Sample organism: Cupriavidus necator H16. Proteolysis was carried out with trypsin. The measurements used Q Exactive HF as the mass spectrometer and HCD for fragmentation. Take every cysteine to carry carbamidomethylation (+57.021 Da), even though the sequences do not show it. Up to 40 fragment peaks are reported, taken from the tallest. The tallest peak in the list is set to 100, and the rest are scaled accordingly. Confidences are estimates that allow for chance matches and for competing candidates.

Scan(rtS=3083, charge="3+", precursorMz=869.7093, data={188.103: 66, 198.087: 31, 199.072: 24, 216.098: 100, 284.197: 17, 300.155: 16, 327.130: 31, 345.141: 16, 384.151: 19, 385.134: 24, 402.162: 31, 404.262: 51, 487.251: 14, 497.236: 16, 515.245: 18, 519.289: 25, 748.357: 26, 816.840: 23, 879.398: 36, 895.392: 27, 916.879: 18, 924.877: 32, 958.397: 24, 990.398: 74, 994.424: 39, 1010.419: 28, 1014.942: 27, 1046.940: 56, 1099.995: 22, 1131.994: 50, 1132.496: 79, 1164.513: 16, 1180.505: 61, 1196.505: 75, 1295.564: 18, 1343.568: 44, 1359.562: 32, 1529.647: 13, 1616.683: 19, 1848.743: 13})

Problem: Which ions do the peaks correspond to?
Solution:
y3 +TRK	404.26
y4 +D	519.29
y6 +ND	748.36
y7 +M	879.40
y8 +D	994.42
y9 +W	1180.51
y10 +Y	1343.57
y11 +W	1529.65
y12 +S	1616.68
y14^2 +TD	916.88
y15^2 +M(ox)	990.40
y16^2 +L	1046.94
y18^2 +GL	1131.99
y19^2 +E	1196.51
b2 +NT	216.10
b3 +E	345.14
b4 +G	402.16
b5 +L	515.25
y15-64^2	958.40
y16-64^2	1014.94
y18-64^2	1100.00
y19-64^2	1164.51
b2-18	198.09
b2-17	199.07
b3-18	327.13
b4-18	384.15
b4-17	385.13
b5-18	497.24
a2	188.10
a5	487.25
internal GLL	284.20
internal EGL	300.16
y18^2 M+1	1132.50

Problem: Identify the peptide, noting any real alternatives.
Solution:
1) NTEGLLM(ox)TDSWYWDMNDDTRK, 95%

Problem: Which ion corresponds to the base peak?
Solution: The identity of the m/z 216.098 peak is b2: the first 2 residues (NT), charge 1+.

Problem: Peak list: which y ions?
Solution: y3, y4, y6, y7, y8, y9, y10, y11, y12, y14, y15, y16, y18 and y19.

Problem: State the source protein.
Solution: ABC transporter substrate-binding protein (H16_A3660, Q0K5K4), residues 269 to 289.

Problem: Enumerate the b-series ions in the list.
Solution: b2, b3, b4 and b5.